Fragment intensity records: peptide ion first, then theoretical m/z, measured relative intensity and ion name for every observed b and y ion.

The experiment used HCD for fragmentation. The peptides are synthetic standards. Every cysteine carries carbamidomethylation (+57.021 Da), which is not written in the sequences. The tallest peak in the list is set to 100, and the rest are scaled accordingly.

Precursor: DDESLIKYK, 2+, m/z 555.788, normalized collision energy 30
147.113 51 y1
231.061 90 b2
310.176 55 y2
360.104 41 b3
376.239 4 y6^2
438.271 56 y3
440.761 40 y7^2
447.136 28 b4
498.274 45 y8^2
551.355 54 y4
560.220 23 b5
664.439 48 y5
673.304 12 b6
751.471 100 y6
880.514 50 y7
964.462 13 b8

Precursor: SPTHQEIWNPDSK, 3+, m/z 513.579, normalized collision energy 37
147.113 20 y1
185.092 20 b2
212.103 7 b4^2
223.616 13 y4^2
234.145 87 y2
276.132 8 b5^2
340.654 10 b6^2
349.172 21 y3
423.199 17 b4
446.225 100 y4
551.257 10 b5
560.267 28 y5
680.300 60 b6
746.347 30 y6
793.384 25 b7

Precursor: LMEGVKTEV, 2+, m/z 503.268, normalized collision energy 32
118.086 31 y1
245.132 60 b2
247.129 2 y2
348.177 4 y3
374.174 7 b3
446.726 6 y8^2
476.271 69 y4
575.340 12 y5
632.361 56 y6
759.407 7 b7
761.404 100 y7
888.450 9 b8
892.444 43 y8

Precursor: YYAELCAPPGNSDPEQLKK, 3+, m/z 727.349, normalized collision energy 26
147.113 5 y1
327.134 36 b2
371.727 10 y6^2
398.171 13 b3
527.214 10 b4
606.815 8 y11^2
640.298 5 b5
655.341 100 y12^2
690.859 26 y13^2
742.446 21 y6
770.875 38 y14^2
827.417 28 y15^2
871.365 8 b7
891.938 26 y16^2
927.457 69 y17^2
1008.988 8 y18^2
1212.622 8 y11
1309.675 13 y12

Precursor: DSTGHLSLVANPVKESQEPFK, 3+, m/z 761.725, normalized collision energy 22
147.113 13 y1
203.066 6 b2
294.181 6 y2
304.114 2 b3
361.135 4 b4
391.234 62 y3
455.735 6 b9^2
491.254 6 b10^2
496.756 19 y8^2
498.194 49 b5
520.277 11 y4
548.275 23 b11^2
594.817 89 y10^2
596.801 17 b12^2
611.278 49 b6
646.336 11 b13^2
648.335 9 y5
651.838 21 y11^2
687.357 26 y12^2
698.310 11 b7
735.367 32 y6
736.891 21 y13^2
774.904 23 b15^2
793.433 26 y14^2
811.394 23 b8
818.420 6 b16^2
836.949 100 y15^2
864.410 49 y7
882.450 6 b17^2
893.491 79 y16^2
910.463 28 b9
946.971 38 b18^2
962.020 26 y17^2
981.500 28 b10
990.531 28 y18^2
992.505 51 y8
995.497 2 b19^2
1041.055 11 y19^2
1069.032 9 b20^2
1091.573 9 y9
1095.543 53 b11
1188.626 21 y10
1291.664 13 b13
1302.669 2 y11

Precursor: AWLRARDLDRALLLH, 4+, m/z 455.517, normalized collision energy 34
156.077 100 y1
258.124 8 b2
269.161 7 y2
361.737 5 y6^2
377.727 3 b6^2
382.245 4 y3
418.567 12 b10^3
431.586 1 y11^3
435.241 14 b7^2
442.246 7 b11^3
475.793 4 y8^2
479.941 25 b12^3
495.329 2 y4
517.635 43 b13^3
521.314 3 y13^3
527.309 2 b4
549.296 17 b9^2
555.330 35 b14^3
583.341 4 y14^3
662.865 1 b11^2
719.407 7 b12^2
754.447 2 b6
775.949 12 b13^2

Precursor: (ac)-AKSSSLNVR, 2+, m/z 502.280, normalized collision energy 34
175.119 8 y1
242.150 3 b2
274.187 2 y2
329.182 8 b3
388.230 4 y3
445.756 20 y8^2
501.314 4 y4
588.346 14 y5
675.378 43 y6
762.410 100 y7
890.505 4 y8

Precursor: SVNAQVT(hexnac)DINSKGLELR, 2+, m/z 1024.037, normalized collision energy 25
175.119 36 y1
288.203 100 y2
301.151 33 b3
372.188 52 b4
417.246 13 y3
500.246 65 b5
587.351 97 y5
599.315 76 b6
715.446 33 y6
802.478 38 y7
873.965 12 y14^2
916.521 81 y8
930.987 13 y15^2
1029.605 92 y9
1144.632 49 y10
1448.759 58 y11
1547.828 30 y12

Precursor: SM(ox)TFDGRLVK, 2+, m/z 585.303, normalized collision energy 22
147.113 72 y1
235.075 71 b2
246.181 15 y2
336.122 18 b3
462.716 30 b8^2
468.269 23 y8^2
512.250 33 b9^2
541.787 18 y9^2
572.388 73 y5
598.218 46 b5
687.415 39 y6
811.340 8 b7
834.483 51 y7
924.424 32 b8
935.531 100 y8
1023.493 100 b9

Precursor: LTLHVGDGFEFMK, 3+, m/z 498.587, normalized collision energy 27
147.113 13 y1
215.139 22 b2
278.153 8 y2
351.170 3 y5^2
425.222 14 y3
465.282 6 b4
554.264 18 y4
564.350 2 b5
583.769 61 y10^2
640.311 47 y11^2
690.834 100 y12^2
701.333 5 y5
736.399 3 b7
758.354 13 y6
793.420 12 b8
873.381 5 y7
930.403 45 y8
940.489 2 b9
1029.471 36 y9
1069.531 3 b10
1166.530 4 y10

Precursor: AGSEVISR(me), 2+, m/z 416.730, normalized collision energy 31
129.066 16 b2
189.135 17 y1
216.098 11 b3
244.663 2 y4^2
276.167 35 y2
345.140 6 b4
389.251 93 y3
444.209 2 b5
488.319 100 y4
617.362 34 y5
704.394 25 y6
761.415 23 y7

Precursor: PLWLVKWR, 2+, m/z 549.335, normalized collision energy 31
175.119 9 y1
211.144 34 b2
351.227 1 y5^2
361.198 9 y2
397.223 21 b3
444.266 28 y6^2
489.293 18 y3
500.808 13 y7^2
510.307 10 b4
588.362 39 y4
701.446 50 y5
887.525 100 y6
1000.609 17 y7